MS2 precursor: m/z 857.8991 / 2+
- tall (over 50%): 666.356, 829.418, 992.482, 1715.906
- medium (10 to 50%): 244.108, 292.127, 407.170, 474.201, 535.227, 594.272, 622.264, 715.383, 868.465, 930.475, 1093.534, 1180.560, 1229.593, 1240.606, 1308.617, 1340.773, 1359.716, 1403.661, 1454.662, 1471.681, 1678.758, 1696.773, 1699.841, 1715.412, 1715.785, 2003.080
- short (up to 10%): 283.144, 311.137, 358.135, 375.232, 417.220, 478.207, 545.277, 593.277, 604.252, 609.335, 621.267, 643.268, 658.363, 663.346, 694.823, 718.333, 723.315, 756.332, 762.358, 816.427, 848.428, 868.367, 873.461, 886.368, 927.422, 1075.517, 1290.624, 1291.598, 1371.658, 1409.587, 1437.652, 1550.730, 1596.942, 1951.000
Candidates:
- GWYQSTYYGSFVTR [firm]
PTMs: none
Elemental formula: C81H107N19O23
Precursor error: +2.9 ppm
Explained intensity: 45%
Bond coverage: 9 of 13
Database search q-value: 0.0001
From protein: Eukaryotic translation initiation factor 3 subunit H (Eif3h, Q91WK2)
Residues: 118-131
Organism: Mus musculus
Observed mass: 1713.784 Da
Cleavage: one end was not made by the enzyme
Order taken from the database: G1-W2, S10-F11, V12-R14
Peak identities:
244.108,b2+
292.127,int. YQ
375.232,y3+
407.170,b3+
478.207,int. WYQ
535.227,b4+
604.252,b5-H2O+
609.335,y5+
622.264,b5+
666.356,y6+
723.315,b6+
829.418,y7+
868.367,b7-H2O+
886.368,b7+
992.482,y8+
1075.517,y9-H2O+
1093.534,y9+
1180.560,y10+
1291.598,y11-NH3+
1308.617,y11+
1454.662,y12-NH3+
1471.681,y12+

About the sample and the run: The specimen is from Mus musculus. Proximity-biotinylated lysates (1 mg) digested with LysC/trypsin; biotinylated peptides enriched with anti-biotin antibody beads; C18 Stage tips; nanoElute C18 90 min gradient; timsTOF Pro positive mode PASEF. Conditions of this sample: treatment: proximity-dependent biotinylation of Lima1 interactors; extract: anti-biotin antibody enrichment of biotinylated peptides. Digested with trypsin. Instrument for these spectra: timsTOF Pro. Peaks come from MaxQuant's processed lists, in which most multiply charged fragments are given as 1+.